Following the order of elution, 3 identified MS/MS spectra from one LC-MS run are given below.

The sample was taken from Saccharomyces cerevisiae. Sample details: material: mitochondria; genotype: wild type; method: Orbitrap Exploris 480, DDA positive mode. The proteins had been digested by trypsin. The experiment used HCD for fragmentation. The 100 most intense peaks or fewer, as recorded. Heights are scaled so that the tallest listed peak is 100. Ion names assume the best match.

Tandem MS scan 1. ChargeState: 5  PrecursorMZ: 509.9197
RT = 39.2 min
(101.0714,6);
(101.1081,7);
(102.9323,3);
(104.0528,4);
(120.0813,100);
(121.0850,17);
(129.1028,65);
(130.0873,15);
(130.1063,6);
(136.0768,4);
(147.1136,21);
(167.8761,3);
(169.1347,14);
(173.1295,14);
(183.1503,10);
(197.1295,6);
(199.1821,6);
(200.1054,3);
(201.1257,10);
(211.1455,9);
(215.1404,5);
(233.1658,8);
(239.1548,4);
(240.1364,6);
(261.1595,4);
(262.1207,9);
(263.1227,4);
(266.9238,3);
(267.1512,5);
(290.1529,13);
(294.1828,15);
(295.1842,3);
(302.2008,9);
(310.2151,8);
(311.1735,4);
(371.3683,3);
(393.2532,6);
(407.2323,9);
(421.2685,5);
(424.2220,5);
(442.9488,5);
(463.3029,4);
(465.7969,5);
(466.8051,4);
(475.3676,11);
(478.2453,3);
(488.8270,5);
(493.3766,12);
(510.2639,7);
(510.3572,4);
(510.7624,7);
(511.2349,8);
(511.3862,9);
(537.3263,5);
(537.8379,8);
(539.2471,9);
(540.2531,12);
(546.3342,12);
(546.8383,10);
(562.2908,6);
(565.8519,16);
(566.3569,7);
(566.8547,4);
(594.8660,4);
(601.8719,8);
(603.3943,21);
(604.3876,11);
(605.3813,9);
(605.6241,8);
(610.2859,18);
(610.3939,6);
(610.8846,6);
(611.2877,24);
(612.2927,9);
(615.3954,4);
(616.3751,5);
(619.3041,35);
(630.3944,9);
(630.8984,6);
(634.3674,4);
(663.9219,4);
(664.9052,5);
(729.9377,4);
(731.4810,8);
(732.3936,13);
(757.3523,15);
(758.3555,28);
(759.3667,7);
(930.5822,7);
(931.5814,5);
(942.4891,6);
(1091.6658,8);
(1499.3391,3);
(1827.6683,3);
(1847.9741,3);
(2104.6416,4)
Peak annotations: 101.0714 immonium Q, 101.1081 a1, 120.0813 immonium F, 121.0850 immonium F iso1, 129.1028 y1-18, 130.0873 y1-17, 130.1063 y1-18 iso1, 147.1136 y1, 197.1295 y3^2+, 294.1828 y2, 295.1842 y2 iso1, 302.2008 y5^2+, 310.2151 int(PIV), 393.2532 y3, 442.9488 y12^3+, 465.7969 y8^2+, 488.8270 b9^2+, 565.8519 y10^2+, 566.3569 y10^2+ iso1, 566.8547 y10^2+ iso2, 601.8719 b11-17^2+, 603.3943 y5, 610.3939 b11^2+, 615.3954 y11^2+, 663.9219 y12^2+, 731.4810 y6, 930.5822 y8, 931.5814 y8 iso1
Leading candidate: KPLIRPTIGKDPVSLAQKPIVFK
Conf.: good
Not ruled out: none

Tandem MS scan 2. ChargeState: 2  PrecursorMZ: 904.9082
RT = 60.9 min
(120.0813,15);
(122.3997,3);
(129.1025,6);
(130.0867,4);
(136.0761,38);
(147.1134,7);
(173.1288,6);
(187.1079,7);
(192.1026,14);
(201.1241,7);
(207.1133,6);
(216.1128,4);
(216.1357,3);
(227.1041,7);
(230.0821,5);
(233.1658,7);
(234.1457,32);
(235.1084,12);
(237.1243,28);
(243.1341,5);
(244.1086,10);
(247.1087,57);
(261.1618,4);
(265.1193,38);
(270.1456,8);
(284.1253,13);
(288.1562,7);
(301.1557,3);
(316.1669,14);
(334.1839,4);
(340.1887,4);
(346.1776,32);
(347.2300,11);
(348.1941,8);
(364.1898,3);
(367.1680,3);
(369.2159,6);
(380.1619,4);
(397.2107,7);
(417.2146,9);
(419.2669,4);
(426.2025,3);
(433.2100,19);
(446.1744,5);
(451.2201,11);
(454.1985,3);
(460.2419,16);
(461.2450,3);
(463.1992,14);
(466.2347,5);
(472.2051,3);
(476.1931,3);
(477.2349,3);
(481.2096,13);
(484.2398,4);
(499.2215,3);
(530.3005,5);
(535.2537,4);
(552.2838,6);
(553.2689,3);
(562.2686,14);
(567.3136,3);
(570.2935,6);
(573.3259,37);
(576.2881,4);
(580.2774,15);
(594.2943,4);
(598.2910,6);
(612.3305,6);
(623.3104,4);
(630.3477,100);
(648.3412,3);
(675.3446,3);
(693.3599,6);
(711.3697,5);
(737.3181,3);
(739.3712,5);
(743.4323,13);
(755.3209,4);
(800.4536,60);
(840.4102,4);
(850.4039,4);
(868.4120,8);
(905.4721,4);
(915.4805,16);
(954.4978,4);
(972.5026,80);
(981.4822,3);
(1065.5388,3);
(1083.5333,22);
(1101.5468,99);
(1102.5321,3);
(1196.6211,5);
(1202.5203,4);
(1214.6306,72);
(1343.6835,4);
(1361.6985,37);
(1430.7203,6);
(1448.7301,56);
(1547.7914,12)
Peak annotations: 120.0813 immonium F, 129.1025 y1-18, 130.0867 y1-17, 136.0761 immonium Y, 147.1134 y1, 216.1128 a2, 216.1357 y2-18, 234.1457 y2, 244.1086 b2, 460.2419 y4, 461.2450 y4 iso1, 476.1931 b4-18, 623.3104 y5, 1202.5203 y10
Leading candidate: GWYSISDETFYPESK
Conf.: good
Not ruled out: none

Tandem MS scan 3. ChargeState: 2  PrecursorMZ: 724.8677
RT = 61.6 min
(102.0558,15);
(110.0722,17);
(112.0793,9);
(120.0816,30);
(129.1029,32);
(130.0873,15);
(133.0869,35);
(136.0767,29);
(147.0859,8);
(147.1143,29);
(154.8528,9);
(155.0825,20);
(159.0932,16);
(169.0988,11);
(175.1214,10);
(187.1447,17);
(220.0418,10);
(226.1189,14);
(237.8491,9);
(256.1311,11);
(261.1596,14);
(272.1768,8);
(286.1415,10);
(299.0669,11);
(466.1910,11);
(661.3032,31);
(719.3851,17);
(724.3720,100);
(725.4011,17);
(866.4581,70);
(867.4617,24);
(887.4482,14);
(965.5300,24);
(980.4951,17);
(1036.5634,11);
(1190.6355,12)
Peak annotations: 102.0558 a1, 120.0816 immonium F, 175.1214 y1, 226.1189 int(GPA), 272.1768 y2, 466.1910 b5-18, 719.3851 y7, 866.4581 y8, 867.4617 y8 iso1, 965.5300 y9, 1036.5634 y10, 1190.6355 y12
Leading candidate: EEGPAVFFSGVGPR
Conf.: firm
Not ruled out: none